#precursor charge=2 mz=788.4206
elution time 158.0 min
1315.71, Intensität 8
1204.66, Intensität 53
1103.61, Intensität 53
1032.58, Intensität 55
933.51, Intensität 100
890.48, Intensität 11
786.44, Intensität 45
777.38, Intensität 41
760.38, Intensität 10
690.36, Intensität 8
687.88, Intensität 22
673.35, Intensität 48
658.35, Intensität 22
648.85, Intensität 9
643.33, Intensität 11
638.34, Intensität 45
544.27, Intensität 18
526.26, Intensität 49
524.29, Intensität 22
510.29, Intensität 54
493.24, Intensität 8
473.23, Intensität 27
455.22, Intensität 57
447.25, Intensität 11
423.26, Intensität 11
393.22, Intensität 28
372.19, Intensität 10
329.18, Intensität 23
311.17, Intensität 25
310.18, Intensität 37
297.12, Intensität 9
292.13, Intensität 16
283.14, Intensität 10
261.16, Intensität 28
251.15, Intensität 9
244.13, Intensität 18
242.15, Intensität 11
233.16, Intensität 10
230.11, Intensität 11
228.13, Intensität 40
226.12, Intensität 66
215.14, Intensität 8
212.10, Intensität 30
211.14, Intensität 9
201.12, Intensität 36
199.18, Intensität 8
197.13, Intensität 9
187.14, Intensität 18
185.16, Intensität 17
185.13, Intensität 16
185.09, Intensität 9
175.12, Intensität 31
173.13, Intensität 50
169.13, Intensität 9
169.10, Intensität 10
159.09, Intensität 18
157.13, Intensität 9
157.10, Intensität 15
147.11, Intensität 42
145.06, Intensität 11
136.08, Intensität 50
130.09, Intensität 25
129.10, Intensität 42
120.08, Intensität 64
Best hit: [Carbamyl]-TVQTAVFLYSLYK [confident, 99%]
Chemical formula: C75H114N16O21
Backbone bonds with an ion: 12 of 12
Protein: Chromodomain-helicase-DNA-binding protein 4 (CHD4, Q14839)
Position in protein: 758-770
Species: Homo sapiens
Neutral mass: 1574.827 Da
Marked peaks:
y7: 933.51
b2-H2O: 226.12
immonium F: 120.08
b4-H2O: 455.22
y8: 1032.58
y4: 510.29
y9: 1103.61
y10: 1204.66
SL-CO internal: 173.13
immonium Y: 136.08
b5-H2O: 526.26
y5: 673.35
y6: 786.44
y1: 147.11
y1-H2O: 129.10
VQ internal: 228.13
y2: 310.18
SL internal: 201.12
QT-H2O internal: 212.10
b4: 473.23
y1-NH3: 130.09
VQT-H2O internal: 311.17
VQT internal: 329.18
y11-NH3++: 658.35
b5: 544.27
b2: 244.13
b1: 145.06
QT internal: 230.11
b6: 643.33
y3: 423.26
b3: 372.19
y11-NH3: 1315.71

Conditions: The sample derives from Homo sapiens. Cleaved with trypsin. Fragmentation = HCD.